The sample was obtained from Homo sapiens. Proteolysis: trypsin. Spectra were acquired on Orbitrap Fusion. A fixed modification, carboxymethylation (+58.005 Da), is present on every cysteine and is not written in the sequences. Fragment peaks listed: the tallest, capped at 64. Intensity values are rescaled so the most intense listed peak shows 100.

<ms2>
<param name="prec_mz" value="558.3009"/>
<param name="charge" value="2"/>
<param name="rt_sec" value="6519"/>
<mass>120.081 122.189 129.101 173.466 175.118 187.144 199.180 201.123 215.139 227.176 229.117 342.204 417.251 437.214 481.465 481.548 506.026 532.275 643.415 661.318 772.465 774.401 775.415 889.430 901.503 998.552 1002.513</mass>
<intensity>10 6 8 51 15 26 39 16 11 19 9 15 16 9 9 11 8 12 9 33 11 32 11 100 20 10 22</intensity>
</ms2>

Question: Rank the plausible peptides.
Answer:
  ILDLEDLER, probability 99%

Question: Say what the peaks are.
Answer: y(1) 175.118; a(2) 199.180; internal-LD-CO 201.123; b(2) 227.176; internal-LD 229.117; b(3) 342.204; y(3) 417.251; y(4) 532.275; y(5) 661.318; y(6) 774.401; y(7) 889.430; y(8) 1002.513